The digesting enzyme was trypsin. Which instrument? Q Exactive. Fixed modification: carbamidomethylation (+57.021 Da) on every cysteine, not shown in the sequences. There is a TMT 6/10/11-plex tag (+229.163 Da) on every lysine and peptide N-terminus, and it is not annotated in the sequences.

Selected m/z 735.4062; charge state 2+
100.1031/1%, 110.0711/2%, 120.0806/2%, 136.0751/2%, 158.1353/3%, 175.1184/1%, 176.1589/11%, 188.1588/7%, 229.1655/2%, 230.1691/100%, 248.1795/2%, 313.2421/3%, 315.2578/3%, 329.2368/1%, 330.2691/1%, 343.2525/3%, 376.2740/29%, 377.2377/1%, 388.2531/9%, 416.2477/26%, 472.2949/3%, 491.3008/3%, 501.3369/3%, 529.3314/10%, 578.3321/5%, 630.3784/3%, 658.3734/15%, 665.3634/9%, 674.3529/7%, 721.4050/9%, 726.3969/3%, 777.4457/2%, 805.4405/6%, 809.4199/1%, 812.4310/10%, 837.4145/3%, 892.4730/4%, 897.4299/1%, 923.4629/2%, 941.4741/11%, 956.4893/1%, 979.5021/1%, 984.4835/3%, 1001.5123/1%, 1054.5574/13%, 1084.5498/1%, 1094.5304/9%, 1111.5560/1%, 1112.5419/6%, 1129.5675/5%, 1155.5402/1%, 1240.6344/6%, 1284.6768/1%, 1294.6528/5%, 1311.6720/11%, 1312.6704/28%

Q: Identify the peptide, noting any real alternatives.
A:
1. WIEFSSDK | very high, 99%

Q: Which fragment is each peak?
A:
120.08	Imm-F
230.17	cleaved tag
376.27	y1
388.25	a1
416.25	b1
491.30	y2
501.34	a2
529.33	b2
578.33	y3
630.38	a3
658.37	b3
665.36	y4
726.40	precursor-H2O^2
777.45	a4
805.44	b4
812.43	y5
892.47	b5
923.46	y6-H2O
941.47	y6
979.50	b6
1054.56	y7
1094.53	b7

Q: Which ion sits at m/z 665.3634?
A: The identity of the m/z 665.3634 peak is y4: the last 4 residues (SSDK), charge 1+.

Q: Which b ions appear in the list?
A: b1, b2, b3, b4, b5, b6 and b7.

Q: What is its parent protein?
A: VWFA domain-containing protein (NEMVEDRAFT_v1g245710, A7SJN0), residues 221 to 228.